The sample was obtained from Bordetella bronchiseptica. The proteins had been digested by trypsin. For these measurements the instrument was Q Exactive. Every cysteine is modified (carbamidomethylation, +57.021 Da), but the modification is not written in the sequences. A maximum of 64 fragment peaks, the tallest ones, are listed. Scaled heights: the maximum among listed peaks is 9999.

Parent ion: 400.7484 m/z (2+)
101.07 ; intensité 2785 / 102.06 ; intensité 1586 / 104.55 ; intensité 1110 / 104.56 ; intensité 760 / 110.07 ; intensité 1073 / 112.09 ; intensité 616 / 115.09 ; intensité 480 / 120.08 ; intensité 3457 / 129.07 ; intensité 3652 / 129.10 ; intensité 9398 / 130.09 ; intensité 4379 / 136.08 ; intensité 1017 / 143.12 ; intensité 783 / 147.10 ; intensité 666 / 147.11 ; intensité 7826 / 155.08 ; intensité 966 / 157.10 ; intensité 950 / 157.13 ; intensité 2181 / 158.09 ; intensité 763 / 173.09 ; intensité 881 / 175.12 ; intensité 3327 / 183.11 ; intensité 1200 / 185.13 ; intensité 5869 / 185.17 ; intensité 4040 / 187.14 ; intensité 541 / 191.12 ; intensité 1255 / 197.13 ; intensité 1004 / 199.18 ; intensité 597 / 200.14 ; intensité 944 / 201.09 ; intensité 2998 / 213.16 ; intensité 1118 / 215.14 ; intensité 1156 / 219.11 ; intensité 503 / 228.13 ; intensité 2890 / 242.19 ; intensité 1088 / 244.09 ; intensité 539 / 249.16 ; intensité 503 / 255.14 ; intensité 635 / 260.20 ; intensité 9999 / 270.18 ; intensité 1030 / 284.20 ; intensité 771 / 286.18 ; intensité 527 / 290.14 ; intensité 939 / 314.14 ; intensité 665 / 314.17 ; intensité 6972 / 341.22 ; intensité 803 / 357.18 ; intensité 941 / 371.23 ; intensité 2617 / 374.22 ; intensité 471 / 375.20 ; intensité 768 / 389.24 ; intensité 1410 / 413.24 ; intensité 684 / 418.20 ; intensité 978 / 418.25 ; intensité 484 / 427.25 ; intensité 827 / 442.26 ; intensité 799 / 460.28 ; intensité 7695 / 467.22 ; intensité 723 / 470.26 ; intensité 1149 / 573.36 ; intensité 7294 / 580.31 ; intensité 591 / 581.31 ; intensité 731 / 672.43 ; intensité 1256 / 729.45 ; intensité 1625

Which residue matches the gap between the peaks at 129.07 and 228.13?
The gap comes to 99.06. The residue that fits is valine (V), residue mass 99.07.

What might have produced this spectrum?
AGVIAEIK
Match probability: 99%

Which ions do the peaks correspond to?
101.07 (a2), 102.06 (imm(E)), 129.07 (b2), 129.10 (y1-H2O), 130.09 (y1-NH3), 147.11 (y1), 157.10 (internal-GV), 157.13 (internal-IA-CO), 173.09 (internal-AE-CO), 185.13 (internal-IA), 185.17 (internal-VI-CO), 200.14 (a3), 201.09 (internal-AE), 213.16 (internal-VI), 228.13 (b3), 242.19 (y2-H2O), 260.20 (y2), 270.18 (internal-GVI), 314.17 (internal-IAE), 341.22 (b4), 371.23 (y3-H2O), 389.24 (y3), 413.24 (internal-VIAE), 427.25 (internal-IAEI), 442.26 (y4-H2O), 460.28 (y4), 573.36 (y5), 672.43 (y6), 729.45 (y7)